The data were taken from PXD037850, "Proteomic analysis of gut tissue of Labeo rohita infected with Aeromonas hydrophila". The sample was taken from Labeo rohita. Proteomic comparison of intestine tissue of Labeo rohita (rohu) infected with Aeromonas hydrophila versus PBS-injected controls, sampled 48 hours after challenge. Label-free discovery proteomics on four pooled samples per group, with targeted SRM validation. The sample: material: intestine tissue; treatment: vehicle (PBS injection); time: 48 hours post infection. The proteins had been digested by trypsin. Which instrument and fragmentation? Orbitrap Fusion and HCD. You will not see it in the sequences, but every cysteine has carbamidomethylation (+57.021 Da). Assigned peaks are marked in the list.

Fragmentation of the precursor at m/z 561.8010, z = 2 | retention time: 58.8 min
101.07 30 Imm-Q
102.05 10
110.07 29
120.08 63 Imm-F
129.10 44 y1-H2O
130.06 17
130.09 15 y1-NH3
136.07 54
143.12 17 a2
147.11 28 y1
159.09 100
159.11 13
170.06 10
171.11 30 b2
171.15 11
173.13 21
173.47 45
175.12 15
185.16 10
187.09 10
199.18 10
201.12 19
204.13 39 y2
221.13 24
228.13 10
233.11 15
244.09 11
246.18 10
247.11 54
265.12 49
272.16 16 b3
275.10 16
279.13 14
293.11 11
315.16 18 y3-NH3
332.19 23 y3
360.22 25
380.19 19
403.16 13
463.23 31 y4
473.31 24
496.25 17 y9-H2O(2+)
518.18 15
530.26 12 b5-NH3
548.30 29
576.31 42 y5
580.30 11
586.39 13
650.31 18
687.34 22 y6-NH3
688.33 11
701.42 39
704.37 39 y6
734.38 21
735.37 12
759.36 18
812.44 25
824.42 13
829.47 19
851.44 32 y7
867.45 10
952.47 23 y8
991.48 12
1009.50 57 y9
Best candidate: IGTFQLMQGK
Estimated confidence: 0.99
Modifications: none | Formula: C50H83N13O14S | Explained intensity: 39%
Probably co-isolated: EYQDLLNVK (2+), giving y2 246.18, b2 293.11, y3 360.22, y4 473.31, y5 586.39, y6 701.42, y7 829.47